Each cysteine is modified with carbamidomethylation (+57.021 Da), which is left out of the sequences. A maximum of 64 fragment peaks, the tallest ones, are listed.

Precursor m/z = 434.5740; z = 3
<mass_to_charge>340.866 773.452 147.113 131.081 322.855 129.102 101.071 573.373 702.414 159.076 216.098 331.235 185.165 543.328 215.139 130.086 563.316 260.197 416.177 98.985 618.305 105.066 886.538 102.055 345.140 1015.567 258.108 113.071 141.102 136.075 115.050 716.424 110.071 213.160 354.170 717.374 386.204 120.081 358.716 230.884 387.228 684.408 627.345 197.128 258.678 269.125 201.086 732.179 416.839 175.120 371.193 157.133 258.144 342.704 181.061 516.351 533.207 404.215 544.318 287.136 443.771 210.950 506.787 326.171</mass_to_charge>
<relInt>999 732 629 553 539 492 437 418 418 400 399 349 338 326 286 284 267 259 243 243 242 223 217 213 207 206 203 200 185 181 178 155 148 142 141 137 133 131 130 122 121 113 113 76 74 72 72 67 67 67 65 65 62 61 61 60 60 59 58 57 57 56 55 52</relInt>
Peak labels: 147.11 is y_1 | 260.20 is y_2 | 331.24 is y_3 | 573.37 is y_4 | 702.41 is y_5 | 773.45 is y_6 | 387.23 is y_6^2 | 886.54 is y_7 | 443.77 is y_7^2 | 159.08 is b_2 | 287.14 is b_3 | 416.18 is b_4 | 129.10 is y_1-H2O | 130.09 is y_1-NH3 | 684.41 is y_5-H2O | 342.70 is y_5-H2O^2 | 563.32 is y_9-H2O^2 | 269.13 is b_3-H2O | 131.08 is a_2 | 345.14 is internal-SQE | 371.19 is internal-QEI | 101.07 is Imm-Q | 102.06 is Imm-E
Top hit: ASQEIAEK(gg)ALK
P(correct): 0.99
Other contenders: -
Mods: a diglycine remnant of ubiquitin on K8
Calculated mass: 1300.6987 Da
Share of listed intensity explained: 48%
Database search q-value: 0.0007
Neutral mass: 1300.700 Da

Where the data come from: The sample derives from Mus musculus. Sample conditions: material: macrophages; treatment: vehicle (PBS); extract: K-ε-GG ubiquitin remnant peptide enrichment. Protein digestion was performed with trypsin. For these measurements the instrument was Q Exactive and fragmentation was done by HCD.